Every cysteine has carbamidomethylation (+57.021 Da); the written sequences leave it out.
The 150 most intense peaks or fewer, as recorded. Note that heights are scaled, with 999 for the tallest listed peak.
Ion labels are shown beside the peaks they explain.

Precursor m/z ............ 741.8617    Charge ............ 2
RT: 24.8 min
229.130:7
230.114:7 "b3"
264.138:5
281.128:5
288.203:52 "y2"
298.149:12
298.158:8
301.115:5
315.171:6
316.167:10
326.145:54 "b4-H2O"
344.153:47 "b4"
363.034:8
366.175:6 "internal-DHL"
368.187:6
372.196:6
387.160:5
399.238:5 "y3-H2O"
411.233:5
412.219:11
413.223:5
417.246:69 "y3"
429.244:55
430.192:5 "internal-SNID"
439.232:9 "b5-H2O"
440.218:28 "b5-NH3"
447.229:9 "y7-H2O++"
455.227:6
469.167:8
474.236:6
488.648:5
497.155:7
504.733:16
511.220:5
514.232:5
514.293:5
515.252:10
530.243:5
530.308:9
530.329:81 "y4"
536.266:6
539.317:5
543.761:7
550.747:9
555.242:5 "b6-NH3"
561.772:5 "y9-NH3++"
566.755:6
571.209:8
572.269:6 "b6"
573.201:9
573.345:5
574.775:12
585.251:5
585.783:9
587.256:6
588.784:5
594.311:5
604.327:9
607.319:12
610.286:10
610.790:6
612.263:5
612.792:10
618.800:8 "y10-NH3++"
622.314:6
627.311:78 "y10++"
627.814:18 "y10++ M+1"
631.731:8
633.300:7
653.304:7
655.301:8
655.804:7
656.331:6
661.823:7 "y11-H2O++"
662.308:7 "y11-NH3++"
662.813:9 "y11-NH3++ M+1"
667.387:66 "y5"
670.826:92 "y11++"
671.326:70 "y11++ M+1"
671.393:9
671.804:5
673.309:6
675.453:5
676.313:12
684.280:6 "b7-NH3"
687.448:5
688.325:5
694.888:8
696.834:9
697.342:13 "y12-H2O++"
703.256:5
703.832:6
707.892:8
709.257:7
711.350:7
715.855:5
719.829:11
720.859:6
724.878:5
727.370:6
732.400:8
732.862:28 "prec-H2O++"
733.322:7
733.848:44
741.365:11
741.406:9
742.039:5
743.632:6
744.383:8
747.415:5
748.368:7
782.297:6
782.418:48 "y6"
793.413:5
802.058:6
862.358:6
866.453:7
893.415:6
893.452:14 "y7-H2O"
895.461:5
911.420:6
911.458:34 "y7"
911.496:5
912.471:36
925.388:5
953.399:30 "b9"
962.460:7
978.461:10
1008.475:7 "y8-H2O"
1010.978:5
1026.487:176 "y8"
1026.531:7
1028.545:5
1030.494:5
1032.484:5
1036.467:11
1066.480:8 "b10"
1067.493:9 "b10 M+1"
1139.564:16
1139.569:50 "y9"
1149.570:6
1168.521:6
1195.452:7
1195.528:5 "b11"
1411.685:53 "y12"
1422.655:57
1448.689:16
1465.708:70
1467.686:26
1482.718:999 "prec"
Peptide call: AASNIDEDHLELR 0.99
PTMs: none | Molecular formula: C61H99N19O24 | Error: -1.5 ppm | Bonds covered: 11 of 12 | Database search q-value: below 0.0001 | Organism: Caulobacter vibrioides

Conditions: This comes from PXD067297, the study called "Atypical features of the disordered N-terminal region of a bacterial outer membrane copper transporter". The sample is from Caulobacter vibrioides NA1000. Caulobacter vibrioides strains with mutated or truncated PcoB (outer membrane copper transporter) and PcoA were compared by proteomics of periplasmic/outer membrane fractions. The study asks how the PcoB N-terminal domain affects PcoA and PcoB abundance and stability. Experimental condition: strain: NA1000; medium: PYE. The protein sample was treated with trypsin for digestion. These spectra were measured on timsTOF Pro.